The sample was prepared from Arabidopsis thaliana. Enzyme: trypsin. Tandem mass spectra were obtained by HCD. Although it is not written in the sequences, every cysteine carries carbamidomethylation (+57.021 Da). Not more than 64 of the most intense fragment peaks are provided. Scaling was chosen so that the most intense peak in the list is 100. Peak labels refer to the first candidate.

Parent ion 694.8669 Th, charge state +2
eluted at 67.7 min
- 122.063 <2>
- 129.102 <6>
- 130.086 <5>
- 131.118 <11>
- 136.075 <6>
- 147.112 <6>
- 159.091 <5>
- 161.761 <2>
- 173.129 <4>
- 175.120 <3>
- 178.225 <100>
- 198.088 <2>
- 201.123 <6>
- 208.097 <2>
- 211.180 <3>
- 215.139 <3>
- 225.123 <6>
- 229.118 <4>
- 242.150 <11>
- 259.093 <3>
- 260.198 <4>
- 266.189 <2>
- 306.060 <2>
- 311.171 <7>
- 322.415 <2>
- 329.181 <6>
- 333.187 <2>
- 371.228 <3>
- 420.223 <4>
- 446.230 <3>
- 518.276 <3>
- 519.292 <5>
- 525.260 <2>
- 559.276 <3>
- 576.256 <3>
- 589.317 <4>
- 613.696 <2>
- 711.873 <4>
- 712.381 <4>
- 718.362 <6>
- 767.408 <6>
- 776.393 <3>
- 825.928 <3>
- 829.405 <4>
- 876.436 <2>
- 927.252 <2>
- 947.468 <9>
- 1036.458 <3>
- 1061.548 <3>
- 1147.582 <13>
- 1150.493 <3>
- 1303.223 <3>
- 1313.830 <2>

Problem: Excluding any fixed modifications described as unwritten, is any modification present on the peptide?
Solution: No, there is none to report.

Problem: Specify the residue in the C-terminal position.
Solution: It is lysine (K).

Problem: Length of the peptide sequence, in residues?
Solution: The peptide has 12 residues.

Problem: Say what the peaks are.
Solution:
ion	m/z
y1+ +K	147.112
y2+ +L	260.198
y4+ +EE	518.276
y5+ +A	589.317
y6+ +E	718.362
y8+ +TQ	947.468
y10+ +SI	1147.582
b2+ +LQ	242.150
b3+ +S	329.181
y1-H2O+	129.102
y1-NH3+	130.086
y3-H2O+	371.228
b2-NH3+	225.123
b3-H2O+	311.171

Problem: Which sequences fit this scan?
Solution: LQSITQEAEELK [99%]